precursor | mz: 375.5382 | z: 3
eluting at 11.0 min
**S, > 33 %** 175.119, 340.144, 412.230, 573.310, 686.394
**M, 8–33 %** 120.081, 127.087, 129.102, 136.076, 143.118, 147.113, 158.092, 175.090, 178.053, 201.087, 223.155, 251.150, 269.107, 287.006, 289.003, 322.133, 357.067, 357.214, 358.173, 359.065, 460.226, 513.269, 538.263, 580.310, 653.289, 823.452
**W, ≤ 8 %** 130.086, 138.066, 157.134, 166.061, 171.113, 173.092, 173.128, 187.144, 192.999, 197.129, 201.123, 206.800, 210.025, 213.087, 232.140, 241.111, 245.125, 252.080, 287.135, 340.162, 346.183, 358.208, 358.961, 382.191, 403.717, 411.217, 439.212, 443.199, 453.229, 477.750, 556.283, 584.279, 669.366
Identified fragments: 175.119 -> y1 +R, 232.140 -> y2 +G, 346.183 -> y3 +N, 460.226 -> y4 +N, 573.310 -> y5 +L, 686.394 -> y6 +I, 823.452 -> y7 +H, 412.230 -> y7^2, 477.750 -> y8^2 +M, 513.269 -> y9^2 +A, 171.113 -> b2 +VA, 439.212 -> b4 +MH, 158.092 -> y1-NH3, 443.199 -> y4-NH3, 556.283 -> y5-NH3, 669.366 -> y6-NH3, 403.717 -> y7-NH3^2, 143.118 -> a2, 411.217 -> a4, 223.155 -> int HI-CO, 241.111 -> int MH-CO, 251.150 -> int HI, 269.107 -> int MH, 340.144 -> int AMH, 382.191 -> int MHI, 453.229 -> int AMHI
Proposed sequence: VAMHILNNGR (confidence 99%)
Precursor mass error: +0.6 ppm
Share of listed intensity explained: 63%
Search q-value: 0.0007
Organism: Homo sapiens
Precursor neutral mass: 1123.593 Da

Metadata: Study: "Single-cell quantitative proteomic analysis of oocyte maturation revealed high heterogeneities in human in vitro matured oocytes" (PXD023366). The sample analysed here came from Homo sapiens. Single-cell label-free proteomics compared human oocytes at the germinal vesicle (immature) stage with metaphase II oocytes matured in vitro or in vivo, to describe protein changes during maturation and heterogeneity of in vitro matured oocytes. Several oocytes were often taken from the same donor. Sample conditions: material: oocyte (single cell); time: metaphase II; treatment: in vitro maturation. Cleavage enzyme: trypsin. Acquisition: HCD on Q Exactive HF.